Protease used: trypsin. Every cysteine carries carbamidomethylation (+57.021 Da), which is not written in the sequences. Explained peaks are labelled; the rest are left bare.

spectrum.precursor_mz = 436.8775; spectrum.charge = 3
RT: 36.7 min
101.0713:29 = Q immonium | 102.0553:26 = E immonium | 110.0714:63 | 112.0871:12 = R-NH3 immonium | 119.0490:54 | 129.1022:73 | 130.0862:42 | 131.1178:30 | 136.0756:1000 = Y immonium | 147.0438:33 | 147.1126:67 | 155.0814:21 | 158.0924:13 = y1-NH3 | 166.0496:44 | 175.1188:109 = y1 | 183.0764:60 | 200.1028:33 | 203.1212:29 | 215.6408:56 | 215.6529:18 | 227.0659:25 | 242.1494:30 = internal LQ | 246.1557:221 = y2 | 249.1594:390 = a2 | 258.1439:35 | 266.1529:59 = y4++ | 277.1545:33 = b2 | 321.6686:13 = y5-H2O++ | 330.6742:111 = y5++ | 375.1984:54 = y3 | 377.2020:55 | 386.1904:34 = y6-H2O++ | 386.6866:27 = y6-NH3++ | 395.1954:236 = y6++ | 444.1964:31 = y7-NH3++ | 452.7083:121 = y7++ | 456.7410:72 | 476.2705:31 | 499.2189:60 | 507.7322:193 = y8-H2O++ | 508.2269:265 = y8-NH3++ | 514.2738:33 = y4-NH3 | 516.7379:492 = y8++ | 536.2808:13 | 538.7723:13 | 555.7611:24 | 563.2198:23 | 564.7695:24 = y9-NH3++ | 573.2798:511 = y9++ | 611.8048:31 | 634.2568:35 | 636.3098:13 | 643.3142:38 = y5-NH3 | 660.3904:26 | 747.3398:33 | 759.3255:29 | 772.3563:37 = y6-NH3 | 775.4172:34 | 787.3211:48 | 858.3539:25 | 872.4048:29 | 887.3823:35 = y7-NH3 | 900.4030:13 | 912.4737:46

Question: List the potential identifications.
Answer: YLQDEEREAR, probability 99%

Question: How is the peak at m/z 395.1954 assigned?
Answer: The annotation at m/z 395.1954 is y6++, which stands for the last 6 residues (EEREAR), charge 2+.